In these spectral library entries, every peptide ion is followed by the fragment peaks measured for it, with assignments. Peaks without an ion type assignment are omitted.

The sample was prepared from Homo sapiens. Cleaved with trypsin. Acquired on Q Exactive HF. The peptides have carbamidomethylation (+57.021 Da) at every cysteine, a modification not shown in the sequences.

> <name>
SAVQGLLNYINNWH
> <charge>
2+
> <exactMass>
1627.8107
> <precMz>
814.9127
#Product m/z	Rel. Int.	assignment
143.118	17	internal AV-CO
156.077	100	y1
159.076	82	b2
159.091	19	immonium W
171.113	15	internal AV
186.087	26	internal QG
228.136	75	internal VQ
229.093	19	internal NN
240.132	15	b3-H2O
250.119	12	internal NY-CO
258.144	46	b3
278.113	16	internal NY
285.154	21	internal VQG
299.171	43	internal AVQ
324.144	12	y2-H2O
342.153	44	y2
415.171	25	internal NNW
425.210	14	b5-H2O
443.221	16	b5
456.196	30	y3
538.300	13	b6-H2O
553.214	28	y4-NH3
570.246	65	y4
683.318	42	y5
846.396	18	y6
943.395	17	y7-NH3
960.444	40	y7
1056.491	11	y8-NH3
1073.500	34	y8
1226.579	12	y10-NH3
1243.630	26	y10
END
Estimated probability: 99%

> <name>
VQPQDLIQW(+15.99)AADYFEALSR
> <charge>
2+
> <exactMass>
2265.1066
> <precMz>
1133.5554
#Product m/z	Rel. Int.	assignment
159.092	22	immonium W
173.128	19	internal LS-CO
175.121	28	y1
199.181	10	internal LI-CO
201.123	17	internal LS
211.108	15	b2-NH3
226.120	64	internal QP
227.175	11	internal LI
228.133	32	b2
242.151	14	internal IQ
262.150	12	y2
277.117	11	internal FE
325.188	10	b3
341.148	100	internal PQD
357.179	13	internal QDL
375.240	9	y3
446.273	28	y4
453.244	10	b4
454.230	80	internal PQDL
575.324	8	y5
722.386	22	y6
885.444	46	y7
1000.479	22	y8
1019.984	11	y17++
1071.502	38	y9
1142.544	55	y10
1344.630	46	y11
1454.680	15	y12-H2O
1472.706	54	y12
1585.767	25	y13
1698.848	10	y14
1813.881	14	y15
END
Estimated probability: 90%